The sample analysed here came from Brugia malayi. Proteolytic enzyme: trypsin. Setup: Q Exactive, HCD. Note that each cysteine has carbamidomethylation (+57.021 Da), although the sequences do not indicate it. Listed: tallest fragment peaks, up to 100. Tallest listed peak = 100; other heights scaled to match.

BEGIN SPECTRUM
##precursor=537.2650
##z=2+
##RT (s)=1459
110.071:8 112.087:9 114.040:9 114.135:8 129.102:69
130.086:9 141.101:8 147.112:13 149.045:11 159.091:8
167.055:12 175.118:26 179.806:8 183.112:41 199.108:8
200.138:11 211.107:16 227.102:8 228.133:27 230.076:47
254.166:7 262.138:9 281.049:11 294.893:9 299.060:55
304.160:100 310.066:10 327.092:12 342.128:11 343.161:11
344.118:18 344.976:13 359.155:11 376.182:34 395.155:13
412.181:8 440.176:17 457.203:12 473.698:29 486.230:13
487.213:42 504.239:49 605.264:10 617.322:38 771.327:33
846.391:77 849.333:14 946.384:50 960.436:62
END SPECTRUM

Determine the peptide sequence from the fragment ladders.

The precursor is at m/z 537.2650, its charge is 2+, and its neutral mass is 1072.515 Da.

y fragments, read from the C-terminus, starting with one water and one proton (19.018):
y1 147.112: +128.094 = K
y2 262.138: +115.026 = D
y3 376.182: +114.044 = N
y4 504.239: +128.057 = Q
y5 617.322: +113.083 = L/I
y7 846.391: +229.069 = possibly D + N
y8 960.436: +114.045 = N
Delta (MH+ - last y): 113.09 = L/I

The b ladder begins at 1.007 (a proton) and is read from the N-terminus:
b2 228.133: +227.126 = possibly A + R, or L/I + N, or Q + V
b3 343.161: +115.028 = D
b4 457.203: +114.042 = N

The peptide assignment is INDNIQNDK, for which the calculated mass is 1072.515 Da. Note that the steps do not separate L from I.

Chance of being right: 0.99
What each peak is: 147.11 y1; 262.14 y2; 376.18 y3; 504.24 y4; 617.32 y5; 846.39 y7; 960.44 y8; 228.13 b2; 343.16 b3; 457.20 b4; 129.10 y1-H2O; 130.09 y1-NH3; 359.16 y3-NH3; 486.23 y4-H2O; 487.21 y4-NH3; 211.11 b2-NH3; 440.18 b4-NH3; 200.14 a2; 344.12 internal NDN
Probable co-eluting peptide: KPEDWDER (2+, m/z 537.75): 175.12 y1; 304.16 y2; 605.26 y4; 771.33 b6; 849.33 y6; 946.38 y7